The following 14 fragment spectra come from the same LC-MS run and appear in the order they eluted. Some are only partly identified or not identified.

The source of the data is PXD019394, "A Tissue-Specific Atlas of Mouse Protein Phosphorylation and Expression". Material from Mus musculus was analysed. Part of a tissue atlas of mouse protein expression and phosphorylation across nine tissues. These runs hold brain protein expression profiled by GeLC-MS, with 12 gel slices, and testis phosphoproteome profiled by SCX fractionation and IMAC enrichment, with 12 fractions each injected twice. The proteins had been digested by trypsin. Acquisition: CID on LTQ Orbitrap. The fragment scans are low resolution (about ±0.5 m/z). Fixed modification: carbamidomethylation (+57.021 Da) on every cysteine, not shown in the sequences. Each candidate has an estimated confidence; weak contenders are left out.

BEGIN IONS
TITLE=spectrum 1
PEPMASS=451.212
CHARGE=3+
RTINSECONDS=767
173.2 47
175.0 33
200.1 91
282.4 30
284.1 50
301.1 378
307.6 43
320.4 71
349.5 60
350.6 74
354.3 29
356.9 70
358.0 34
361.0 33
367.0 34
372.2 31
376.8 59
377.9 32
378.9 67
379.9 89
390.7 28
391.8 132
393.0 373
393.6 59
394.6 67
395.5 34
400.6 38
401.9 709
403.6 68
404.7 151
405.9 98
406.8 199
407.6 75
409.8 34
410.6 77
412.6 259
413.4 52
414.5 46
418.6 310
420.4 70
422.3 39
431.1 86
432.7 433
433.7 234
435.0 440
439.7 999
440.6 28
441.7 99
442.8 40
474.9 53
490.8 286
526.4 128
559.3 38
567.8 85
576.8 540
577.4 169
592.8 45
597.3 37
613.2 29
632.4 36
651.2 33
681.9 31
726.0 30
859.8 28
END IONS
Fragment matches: no ion series assigned
Sequence: no peptide assigned

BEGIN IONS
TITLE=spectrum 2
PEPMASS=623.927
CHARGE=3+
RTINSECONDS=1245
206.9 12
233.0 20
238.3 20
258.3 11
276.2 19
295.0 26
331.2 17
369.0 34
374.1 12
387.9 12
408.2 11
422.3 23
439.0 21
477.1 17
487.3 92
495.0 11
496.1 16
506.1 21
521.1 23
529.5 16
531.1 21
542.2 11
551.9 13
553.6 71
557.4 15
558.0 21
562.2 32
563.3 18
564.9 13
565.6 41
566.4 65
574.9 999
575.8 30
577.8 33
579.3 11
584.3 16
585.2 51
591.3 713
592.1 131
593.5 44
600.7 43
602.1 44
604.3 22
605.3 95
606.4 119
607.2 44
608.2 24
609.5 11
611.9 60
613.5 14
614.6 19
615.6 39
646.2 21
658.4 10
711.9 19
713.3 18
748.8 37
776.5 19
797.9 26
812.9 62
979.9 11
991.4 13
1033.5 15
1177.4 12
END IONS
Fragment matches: no ion series assigned
Sequence: not identified

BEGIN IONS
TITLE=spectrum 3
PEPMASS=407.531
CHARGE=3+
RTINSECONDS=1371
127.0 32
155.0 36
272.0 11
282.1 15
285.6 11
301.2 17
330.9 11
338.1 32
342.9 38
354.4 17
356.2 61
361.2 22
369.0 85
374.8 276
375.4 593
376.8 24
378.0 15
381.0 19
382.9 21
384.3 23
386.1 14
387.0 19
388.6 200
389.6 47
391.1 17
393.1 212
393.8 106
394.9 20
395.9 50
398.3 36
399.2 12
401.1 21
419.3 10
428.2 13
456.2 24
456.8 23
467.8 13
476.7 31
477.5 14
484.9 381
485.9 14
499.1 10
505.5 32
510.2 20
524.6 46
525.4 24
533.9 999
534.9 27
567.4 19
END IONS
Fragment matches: 533.9 is y10 2+; 484.9 is y10-H3PO4 2+; 374.8 is prec-H3PO4 3+; 393.1 is y7 2+; 388.6 is y11 3+; 155.0 is b2; 338.1 is b5-H3PO4; 456.2 is y9-H3PO4 2+
Sequence: GPGGS[Phospho]PSGLQKR
P(correct): 0.85
Also possible: GPGGSPS[Phospho]GLQKR (prob. 0.05)
The doubt is over which residue is modified.
Calculated monoisotopic mass: 1219.5711 Da; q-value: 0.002; Organism: Mus musculus

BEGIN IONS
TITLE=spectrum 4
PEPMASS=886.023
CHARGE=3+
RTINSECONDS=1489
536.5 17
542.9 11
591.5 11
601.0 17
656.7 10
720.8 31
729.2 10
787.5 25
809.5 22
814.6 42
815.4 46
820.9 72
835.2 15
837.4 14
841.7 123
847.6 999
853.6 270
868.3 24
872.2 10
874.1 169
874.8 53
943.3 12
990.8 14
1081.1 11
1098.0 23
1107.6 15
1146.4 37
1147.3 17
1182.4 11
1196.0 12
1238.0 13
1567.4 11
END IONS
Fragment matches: 853.6 is prec-H3PO4 3+; 1146.4 is b19-H2O 2+; 868.3 is b7; 809.5 is y20 3+
Sequence: ETNVS[Phospho]KEDTDQEEKAS[Phospho]NEDVTK
P(correct): 0.65
Also possible: ET[Phospho]NVSKEDTDQEEKAS[Phospho]NEDVTK (prob. 0.10); ETNVS[Phospho]KEDTDQEEKASNEDVT[Phospho]K (prob. 0.10); anything else (prob. 0.15)
The doubt is over which residue is modified.
Organism: Mus musculus

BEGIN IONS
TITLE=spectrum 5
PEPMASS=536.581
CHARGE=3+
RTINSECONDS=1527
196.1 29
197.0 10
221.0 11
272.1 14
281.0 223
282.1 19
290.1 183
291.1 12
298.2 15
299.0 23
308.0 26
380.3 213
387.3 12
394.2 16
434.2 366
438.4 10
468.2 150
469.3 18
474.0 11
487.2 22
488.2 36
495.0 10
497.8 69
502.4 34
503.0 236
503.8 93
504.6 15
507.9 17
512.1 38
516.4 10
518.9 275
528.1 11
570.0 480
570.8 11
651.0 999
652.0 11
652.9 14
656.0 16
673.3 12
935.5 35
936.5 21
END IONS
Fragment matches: 570.0 is b11 2+; 468.2 is b9 2+; 512.1 is b5-H2O; 935.5 is b9; 936.5 is b9 isotope
Sequence: DGMLIAYGNGFIT[Phospho]R
P(correct): 0.55
Also possible: anything else (prob. 0.45)

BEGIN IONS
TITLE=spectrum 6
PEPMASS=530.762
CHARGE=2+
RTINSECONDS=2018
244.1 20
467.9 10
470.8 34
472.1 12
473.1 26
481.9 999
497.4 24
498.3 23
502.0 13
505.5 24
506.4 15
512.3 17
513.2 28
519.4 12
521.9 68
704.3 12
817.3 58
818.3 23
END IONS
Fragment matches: no ion series assigned
Sequence: not identified

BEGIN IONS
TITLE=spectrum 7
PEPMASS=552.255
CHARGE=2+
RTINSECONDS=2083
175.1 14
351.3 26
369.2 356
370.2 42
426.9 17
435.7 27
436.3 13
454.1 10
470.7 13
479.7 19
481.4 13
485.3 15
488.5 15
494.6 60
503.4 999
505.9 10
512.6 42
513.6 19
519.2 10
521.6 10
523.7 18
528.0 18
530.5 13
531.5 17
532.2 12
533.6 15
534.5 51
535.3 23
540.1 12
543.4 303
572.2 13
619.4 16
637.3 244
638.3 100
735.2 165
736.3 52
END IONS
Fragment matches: 503.4 is prec-H3PO4 2+; 369.2 is y3; 543.4 is prec-H2O 2+; 637.3 is b5-H3PO4; 735.2 is b5; 638.3 is b5-H3PO4 isotope; 736.3 is b5 isotope; 351.3 is y3-H2O
Sequence: YSFRT[Phospho]PPR
P(correct): 0.60
Also possible: anything else (prob. 0.40)

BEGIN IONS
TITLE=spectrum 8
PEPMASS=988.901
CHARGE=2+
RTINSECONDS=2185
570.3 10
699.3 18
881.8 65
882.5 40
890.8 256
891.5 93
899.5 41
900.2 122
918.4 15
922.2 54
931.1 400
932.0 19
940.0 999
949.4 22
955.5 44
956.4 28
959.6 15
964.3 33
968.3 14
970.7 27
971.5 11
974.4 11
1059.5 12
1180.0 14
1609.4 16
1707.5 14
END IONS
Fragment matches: 940.0 is prec-H3PO4 2+; 900.2 is b7-H2O; 899.5 is y7; 882.5 is y7-NH3; 699.3 is y5; 918.4 is b7; 570.3 is y4
Sequence: RLS[Phospho]NS[Phospho]SLCSIEEEHR
P(correct): 0.35
Also possible: RLS[Phospho]NSS[Phospho]LCSIEEEHR (prob. 0.25); RLSNS[Phospho]S[Phospho]LCSIEEEHR (prob. 0.25)
The doubt is over which residue is modified.
Organism: Mus musculus

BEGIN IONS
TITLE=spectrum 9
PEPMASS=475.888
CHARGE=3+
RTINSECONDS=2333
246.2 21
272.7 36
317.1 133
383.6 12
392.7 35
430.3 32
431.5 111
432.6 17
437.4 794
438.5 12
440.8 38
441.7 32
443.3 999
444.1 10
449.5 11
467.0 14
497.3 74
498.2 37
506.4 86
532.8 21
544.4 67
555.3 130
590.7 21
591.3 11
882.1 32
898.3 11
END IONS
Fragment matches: 443.3 is prec-H3PO4 3+; 317.1 is y3; 555.3 is b9 2+; 431.5 is y8 2+; 506.4 is b9-H3PO4 2+ or y9-NH3 2+; 544.4 is y5; 272.7 is y5 2+; 392.7 is b7-H3PO4 2+; 430.3 is y4; 590.7 is b10 2+; 246.2 is y2; 898.3 is b8-H3PO4
Sequence: HLFS[Phospho]STENLAAR
P(correct): 0.45
Also possible: HLFSS[Phospho]TENLAAR (prob. 0.35); HLFSST[Phospho]ENLAAR (prob. 0.05)
The doubt is over which residue is modified.
Organism: Mus musculus

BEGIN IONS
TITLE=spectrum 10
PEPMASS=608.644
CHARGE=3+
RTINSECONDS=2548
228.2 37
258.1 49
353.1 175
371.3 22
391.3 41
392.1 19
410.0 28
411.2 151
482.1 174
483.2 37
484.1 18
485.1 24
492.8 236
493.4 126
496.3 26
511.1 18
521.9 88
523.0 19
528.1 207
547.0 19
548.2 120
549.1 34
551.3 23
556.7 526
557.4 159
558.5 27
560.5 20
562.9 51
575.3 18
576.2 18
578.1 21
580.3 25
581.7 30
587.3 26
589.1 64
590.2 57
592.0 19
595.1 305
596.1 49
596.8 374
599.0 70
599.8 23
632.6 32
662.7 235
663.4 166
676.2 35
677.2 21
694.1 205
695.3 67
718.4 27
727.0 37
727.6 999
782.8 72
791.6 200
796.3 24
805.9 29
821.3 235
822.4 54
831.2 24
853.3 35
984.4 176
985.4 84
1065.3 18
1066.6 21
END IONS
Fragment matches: no ion series assigned
Sequence: not identified

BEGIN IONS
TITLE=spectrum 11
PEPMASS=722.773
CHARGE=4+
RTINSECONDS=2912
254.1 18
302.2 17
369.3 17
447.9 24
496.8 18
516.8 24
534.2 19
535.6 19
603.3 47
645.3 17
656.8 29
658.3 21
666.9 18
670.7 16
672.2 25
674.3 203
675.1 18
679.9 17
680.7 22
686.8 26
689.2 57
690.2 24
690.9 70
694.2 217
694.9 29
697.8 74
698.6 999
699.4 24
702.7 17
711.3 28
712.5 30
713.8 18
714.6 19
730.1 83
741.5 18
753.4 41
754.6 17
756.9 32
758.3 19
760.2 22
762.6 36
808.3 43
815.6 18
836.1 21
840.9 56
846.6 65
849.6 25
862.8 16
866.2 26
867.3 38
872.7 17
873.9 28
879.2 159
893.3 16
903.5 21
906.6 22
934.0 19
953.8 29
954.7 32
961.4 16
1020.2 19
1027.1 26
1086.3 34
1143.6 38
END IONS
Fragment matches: no ion series assigned
Sequence: no peptide assigned

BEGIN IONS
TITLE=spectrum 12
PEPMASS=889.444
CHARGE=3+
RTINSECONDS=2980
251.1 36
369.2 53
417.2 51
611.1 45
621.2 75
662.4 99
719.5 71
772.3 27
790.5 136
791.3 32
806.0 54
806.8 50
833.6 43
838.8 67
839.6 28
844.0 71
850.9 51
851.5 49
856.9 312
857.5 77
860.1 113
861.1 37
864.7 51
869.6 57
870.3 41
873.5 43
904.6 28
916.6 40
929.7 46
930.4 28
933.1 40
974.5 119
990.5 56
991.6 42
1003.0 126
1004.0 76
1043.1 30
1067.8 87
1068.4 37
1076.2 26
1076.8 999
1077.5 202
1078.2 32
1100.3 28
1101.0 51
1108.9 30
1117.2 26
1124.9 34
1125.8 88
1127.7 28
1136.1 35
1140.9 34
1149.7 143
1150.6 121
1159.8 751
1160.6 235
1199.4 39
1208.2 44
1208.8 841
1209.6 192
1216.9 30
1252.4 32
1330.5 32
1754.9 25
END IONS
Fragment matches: 1076.8 is y20 2+; 1208.8 is y22 2+; 1159.8 is y22-H3PO4 2+ or y21 2+; 856.9 is prec-H3PO4 3+; 1149.7 is b21 2+; 790.5 is y8; 1003.0 is b18 2+ or b19-H3PO4 2+; 974.5 is b17 2+; 662.4 is y6; 1067.8 is y20-H2O 2+; 719.5 is y7; 838.8 is b14 2+; 990.5 is y10; 369.2 is y3; 417.2 is b4-H3PO4; 1101.0 is b21-H3PO4 2+; 873.5 is b15-H2O 2+; 833.6 is b15-H3PO4 2+; 991.6 is y10 isotope; 251.1 is b2; 791.3 is y8 isotope; 1127.7 is y11
Sequence: HLPS[Phospho]PPLTQEMDLHSIAGPPVPPR
P(correct): 0.95
Also possible: none
Calculated monoisotopic mass: 2665.3088 Da; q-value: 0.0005; Organism: Mus musculus

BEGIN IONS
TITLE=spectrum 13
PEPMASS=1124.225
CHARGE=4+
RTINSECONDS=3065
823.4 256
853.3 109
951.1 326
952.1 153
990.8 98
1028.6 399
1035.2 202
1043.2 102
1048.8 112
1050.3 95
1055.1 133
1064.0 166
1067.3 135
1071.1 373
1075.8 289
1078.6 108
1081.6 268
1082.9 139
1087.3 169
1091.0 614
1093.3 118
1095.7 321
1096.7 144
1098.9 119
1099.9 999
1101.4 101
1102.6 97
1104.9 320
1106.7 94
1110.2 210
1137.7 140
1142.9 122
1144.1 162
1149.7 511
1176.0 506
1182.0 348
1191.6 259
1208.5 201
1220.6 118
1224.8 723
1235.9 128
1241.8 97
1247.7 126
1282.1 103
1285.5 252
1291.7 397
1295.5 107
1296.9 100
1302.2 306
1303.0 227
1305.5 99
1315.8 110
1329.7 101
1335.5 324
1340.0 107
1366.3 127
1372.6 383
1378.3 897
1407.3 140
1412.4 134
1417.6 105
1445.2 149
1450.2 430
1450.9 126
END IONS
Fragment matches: no ion series assigned
Sequence: no confident match

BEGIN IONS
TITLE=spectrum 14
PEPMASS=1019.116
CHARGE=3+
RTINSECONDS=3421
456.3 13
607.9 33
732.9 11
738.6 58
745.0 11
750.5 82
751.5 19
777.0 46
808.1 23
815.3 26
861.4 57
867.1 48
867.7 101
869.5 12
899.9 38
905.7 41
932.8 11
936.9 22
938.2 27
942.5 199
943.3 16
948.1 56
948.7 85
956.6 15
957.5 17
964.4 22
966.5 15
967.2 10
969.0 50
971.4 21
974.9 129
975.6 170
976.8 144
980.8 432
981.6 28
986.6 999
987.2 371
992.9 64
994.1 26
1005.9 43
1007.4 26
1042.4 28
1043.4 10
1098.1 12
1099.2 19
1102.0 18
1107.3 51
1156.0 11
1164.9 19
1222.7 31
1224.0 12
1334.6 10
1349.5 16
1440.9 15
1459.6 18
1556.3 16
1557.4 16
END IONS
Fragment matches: 986.6 is prec-H3PO4 3+; 980.8 is y25 3+; 974.9 is y25-H2O 3+; 750.5 is y13 2+; 738.6 is y19 3+; 1107.3 is y19 2+; 777.0 is y20 3+; 899.9 is y23 3+; 1042.4 is y18 2+; 938.2 is y24 3+; 808.1 is y14 2+; 964.4 is y17 2+
Sequence: DQDS[Phospho]SDDERALEDWVSSETTALPRPR
P(correct): 0.50
Also possible: DQDSS[Phospho]DDERALEDWVSSETTALPRPR (prob. 0.40)
The doubt is over which residue is modified.
Organism: Mus musculus